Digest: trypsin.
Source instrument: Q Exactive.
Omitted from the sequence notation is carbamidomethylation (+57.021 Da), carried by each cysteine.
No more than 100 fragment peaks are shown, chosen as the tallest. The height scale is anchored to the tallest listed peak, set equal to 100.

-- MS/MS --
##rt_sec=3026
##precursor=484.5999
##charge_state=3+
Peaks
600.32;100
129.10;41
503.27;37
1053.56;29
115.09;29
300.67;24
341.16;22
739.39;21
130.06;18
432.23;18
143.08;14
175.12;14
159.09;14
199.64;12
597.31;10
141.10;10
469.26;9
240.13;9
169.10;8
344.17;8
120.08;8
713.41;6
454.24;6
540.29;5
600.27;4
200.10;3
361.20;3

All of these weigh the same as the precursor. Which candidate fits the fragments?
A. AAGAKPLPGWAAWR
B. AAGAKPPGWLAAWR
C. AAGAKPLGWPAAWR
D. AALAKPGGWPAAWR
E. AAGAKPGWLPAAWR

Choice E, AAGAKPGWLPAAWR.

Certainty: 0.99
Fragment matches:
* 115.09 = a2
* 141.10 = int PA-CO
* 143.08 = b2
* 159.09 = Imm-W
* 169.10 = int PA
* 175.12 = y1
* 200.10 = b3
* 240.13 = b6-NH3²⁺
* 300.67 = y5²⁺
* 341.16 = int PGW
* 344.17 = y2-NH3
* 361.20 = y2
* 432.23 = y3
* 454.24 = int PGWL
* 469.26 = int KPGW
* 503.27 = y4
* 600.32 = y5
* 713.41 = y6
* 739.39 = b8
* 1053.56 = y9